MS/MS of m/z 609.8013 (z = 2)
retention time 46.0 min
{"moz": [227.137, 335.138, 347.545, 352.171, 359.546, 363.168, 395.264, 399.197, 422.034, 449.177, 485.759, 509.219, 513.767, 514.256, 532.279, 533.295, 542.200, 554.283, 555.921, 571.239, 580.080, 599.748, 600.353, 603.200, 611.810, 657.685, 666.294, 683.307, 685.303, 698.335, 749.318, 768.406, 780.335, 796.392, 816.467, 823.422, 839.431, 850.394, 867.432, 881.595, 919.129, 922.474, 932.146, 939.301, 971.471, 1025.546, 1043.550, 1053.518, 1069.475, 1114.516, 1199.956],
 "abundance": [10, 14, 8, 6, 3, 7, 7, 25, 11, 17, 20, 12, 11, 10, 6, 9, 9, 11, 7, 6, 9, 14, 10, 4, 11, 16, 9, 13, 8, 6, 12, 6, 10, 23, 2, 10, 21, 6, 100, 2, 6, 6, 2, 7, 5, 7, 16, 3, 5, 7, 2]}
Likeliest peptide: QDRPDAIAWF
Assignment confidence: weak, 60%
Annotated peaks:
- y2, 352.171
- b6, 683.307
- b7, 796.392
- b8, 867.432
- b9, 1053.518
- b6-NH3, 666.294
- b8-NH3, 850.394
- a8, 839.431

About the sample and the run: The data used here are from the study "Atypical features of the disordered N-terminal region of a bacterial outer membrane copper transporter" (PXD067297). The sample was sourced from Caulobacter vibrioides NA1000. Conditions of this sample: strain: NA1000; medium: PYE. The peptides result from digestion with trypsin. Instrument: timsTOF Pro.